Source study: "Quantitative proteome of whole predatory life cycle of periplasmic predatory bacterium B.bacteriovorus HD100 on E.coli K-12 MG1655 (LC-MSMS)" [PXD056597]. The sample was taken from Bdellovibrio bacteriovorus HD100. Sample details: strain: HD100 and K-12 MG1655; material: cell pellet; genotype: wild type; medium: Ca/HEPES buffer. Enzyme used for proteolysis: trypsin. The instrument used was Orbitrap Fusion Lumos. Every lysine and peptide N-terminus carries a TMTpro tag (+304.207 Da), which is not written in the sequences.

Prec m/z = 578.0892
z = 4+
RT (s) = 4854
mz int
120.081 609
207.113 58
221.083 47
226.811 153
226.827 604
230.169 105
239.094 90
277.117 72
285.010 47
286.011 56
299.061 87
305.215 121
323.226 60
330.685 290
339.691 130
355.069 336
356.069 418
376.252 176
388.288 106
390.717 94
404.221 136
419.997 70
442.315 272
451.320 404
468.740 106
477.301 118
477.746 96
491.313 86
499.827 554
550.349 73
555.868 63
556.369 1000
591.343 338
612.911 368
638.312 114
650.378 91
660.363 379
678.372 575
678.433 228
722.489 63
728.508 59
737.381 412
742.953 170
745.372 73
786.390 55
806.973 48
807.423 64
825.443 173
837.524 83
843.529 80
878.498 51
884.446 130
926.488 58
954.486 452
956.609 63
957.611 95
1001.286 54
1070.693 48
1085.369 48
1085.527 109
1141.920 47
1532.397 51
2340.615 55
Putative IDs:
#1 ATNSFEMLLDKK (prob. 75%)
#2 ATNSFEMILDKK (prob. 25%)
Mass alone cannot separate the I and L versions.
Measured neutral mass: 2308.328 Da
Fragment ions under the best match: 556.369 = y4++; 120.081 = imm(F); 678.372 = b4; 499.827 = y3++; 954.486 = b6; 451.320 = y1; 660.363 = b4-H2O; 612.911 = y5++; 591.343 = b3; 442.315 = y2++; 678.433 = y6++; 376.252 = b1; 825.443 = b5; 742.953 = y7++; 305.215 = cleaved tag; 477.301 = b2; 1085.527 = b7; 650.378 = a4; 491.313 = y3-NH3++; 277.117 = internal FE; 926.488 = a6